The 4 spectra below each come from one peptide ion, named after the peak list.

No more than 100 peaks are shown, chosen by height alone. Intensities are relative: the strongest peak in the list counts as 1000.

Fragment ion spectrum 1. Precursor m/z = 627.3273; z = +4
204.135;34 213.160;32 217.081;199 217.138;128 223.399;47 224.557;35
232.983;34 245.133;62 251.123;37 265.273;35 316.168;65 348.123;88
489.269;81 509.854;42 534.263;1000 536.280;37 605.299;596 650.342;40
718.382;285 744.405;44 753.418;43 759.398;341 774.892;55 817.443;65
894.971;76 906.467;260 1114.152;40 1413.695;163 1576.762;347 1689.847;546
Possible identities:
  KEDVISNRAEVGDYIVLAGGSTGR (confidence 0.90)
Molecular formula: C106H176N32O38; Bonds covered: 6 of 23; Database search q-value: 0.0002; Order not shown by the fragments: K1-D13, G19-R24
What each peak is:
213.16: VI internal
534.26: y6
605.30: y7
718.38: y8
817.44: y9
1413.70: b13
1576.76: b14
1689.85: b15

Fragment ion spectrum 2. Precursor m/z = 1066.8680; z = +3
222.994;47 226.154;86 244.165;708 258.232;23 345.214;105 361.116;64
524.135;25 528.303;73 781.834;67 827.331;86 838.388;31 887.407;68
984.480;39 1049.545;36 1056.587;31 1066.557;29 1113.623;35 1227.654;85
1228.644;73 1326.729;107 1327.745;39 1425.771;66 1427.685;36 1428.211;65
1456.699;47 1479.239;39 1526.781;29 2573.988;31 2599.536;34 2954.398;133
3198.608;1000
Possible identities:
  MNDLSEHFKSNEEIVVVGDGRPMGIVTPK (confidence 0.90)
Molecular formula: C138H224N38O45S2; Bonds covered: 8 of 28; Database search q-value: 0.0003; Order not shown by the fragments: M1-D3, L4-H7, F8-V15, G18-D19, G20-V26, P28-K29
What each peak is:
226.15: y2-H2O
244.17: y2
345.21: y3
361.12: b3
528.30: y10^2
827.33: b7
887.41: b15^2
1227.65: y12
1326.73: y13
1425.77: y14
1427.69: b26^2

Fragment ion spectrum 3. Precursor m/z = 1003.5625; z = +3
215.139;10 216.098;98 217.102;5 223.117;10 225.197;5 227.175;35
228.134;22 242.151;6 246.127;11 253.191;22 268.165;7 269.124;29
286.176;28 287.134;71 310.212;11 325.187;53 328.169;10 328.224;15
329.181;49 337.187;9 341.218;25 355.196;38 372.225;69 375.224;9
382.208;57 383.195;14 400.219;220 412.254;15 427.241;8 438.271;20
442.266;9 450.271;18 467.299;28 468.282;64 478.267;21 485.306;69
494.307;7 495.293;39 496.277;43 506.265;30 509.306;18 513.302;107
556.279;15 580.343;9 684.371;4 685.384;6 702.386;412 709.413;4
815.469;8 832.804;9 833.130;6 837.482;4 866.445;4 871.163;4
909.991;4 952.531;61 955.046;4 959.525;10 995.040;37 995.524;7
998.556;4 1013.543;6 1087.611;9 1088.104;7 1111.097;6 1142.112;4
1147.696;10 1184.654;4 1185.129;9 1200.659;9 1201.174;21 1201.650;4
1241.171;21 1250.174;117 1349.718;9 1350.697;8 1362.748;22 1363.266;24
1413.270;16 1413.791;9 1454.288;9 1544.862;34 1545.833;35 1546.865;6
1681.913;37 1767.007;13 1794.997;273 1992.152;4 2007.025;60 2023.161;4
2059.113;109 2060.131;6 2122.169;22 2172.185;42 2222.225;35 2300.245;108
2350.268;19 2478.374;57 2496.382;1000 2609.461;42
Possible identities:
  IATNLPVQIAAVQALRGPQDHIPVMVEK (confidence 0.90)
Molecular formula: C134H226N38O38S; Bonds covered: 11 of 27; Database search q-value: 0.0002; Order not shown by the fragments: I1-T3, P6-V7, A10-D20, P23-V24, V26-K28
What each peak is:
216.10: TN internal
217.10: TN internal+i
228.13: NL internal
242.15: QI internal
268.17: b3-H2O
269.12: ATN-H2O internal
286.18: b3
287.13: ATN internal
310.21: LPV internal
325.19: NLP internal
328.17: PVM internal
329.18: TNL internal
341.22: VQI internal
372.23: a4
375.22: y3
382.21: b4-H2O
383.20: b4-NH3
400.22: b4
412.25: VQIA internal
427.24: PVMV internal
438.27: LPVQ internal
485.31: a5
495.29: b5-H2O
496.28: b5-NH3
506.27: y4
509.31: PVQIA internal
513.30: b5
556.28: PVMVE internal
580.34: PVQIAA internal
684.37: y6-H2O
702.39: y6
815.47: y7
837.48: b8
952.53: y8
1142.11: y21-NH3^2
2059.11: y19
2060.13: y19+i
2172.19: y20
2300.25: y21
2478.37: y23-H2O
2496.38: y23
2609.46: y24

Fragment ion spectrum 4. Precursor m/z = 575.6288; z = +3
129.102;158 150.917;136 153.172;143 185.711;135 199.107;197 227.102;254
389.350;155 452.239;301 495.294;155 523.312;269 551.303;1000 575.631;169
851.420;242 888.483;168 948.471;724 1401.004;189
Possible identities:
  GRTHVPEPGVNEAFSK (confidence 0.90)
Molecular formula: C75H117N23O24; Bonds covered: 4 of 15; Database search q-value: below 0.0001; Order not shown by the fragments: G1-H4, P6-E7, G9-K16
What each peak is:
129.10: y1-H2O
199.11: PE-CO internal
227.10: PE internal
452.24: b4
523.31: a5
551.30: b5
575.63: parent^3
851.42: y8
948.47: y9

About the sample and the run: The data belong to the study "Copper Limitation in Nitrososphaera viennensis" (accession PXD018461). Sample organism: Nitrososphaera viennensis EN76. Proteins were digested with trypsin. The peptides were measured on Q Exactive Plus. Peaks come from MaxQuant's processed lists, in which most multiply charged fragments are given as 1+.